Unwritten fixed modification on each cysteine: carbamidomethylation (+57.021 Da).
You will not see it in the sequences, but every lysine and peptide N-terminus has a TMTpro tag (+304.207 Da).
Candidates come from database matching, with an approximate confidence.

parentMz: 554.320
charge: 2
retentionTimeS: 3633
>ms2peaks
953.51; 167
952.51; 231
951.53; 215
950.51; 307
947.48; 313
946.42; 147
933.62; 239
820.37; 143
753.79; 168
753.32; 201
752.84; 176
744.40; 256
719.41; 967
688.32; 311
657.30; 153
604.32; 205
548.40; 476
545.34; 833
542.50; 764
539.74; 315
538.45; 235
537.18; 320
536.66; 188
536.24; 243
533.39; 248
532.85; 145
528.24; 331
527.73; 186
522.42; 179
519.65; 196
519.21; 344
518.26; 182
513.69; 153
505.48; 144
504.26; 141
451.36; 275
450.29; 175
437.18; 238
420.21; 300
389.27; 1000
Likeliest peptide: DLADTLR
Confidence in the match: likely, 65%
Lower-ranked matches: DIADTLR, unlikely, 30%
The I/L forms fit the peaks equally well.
What each peak is under the best match: y3 = 389.27, b1 = 420.21, y4 = 504.26, a2 = 505.48, b2 = 533.39, p-H2O(2+) = 545.34, b3 = 604.32, y6 = 688.32, b4 = 719.41, b5 = 820.37, b6 = 933.62

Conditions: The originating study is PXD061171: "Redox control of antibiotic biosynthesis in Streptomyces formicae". Taxonomy: Streptomyces formicae. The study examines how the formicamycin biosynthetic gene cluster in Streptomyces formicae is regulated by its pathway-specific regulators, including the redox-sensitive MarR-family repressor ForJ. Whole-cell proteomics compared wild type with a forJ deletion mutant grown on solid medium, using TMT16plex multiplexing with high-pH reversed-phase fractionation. Recorded for this sample: material: whole-cell biomass; medium: SFM agar; time: 5 days growth. For digestion, trypsin was used. The spectra come from Orbitrap Eclipse, and fragmentation was by CID. Fragment tolerance: 0.5 m/z.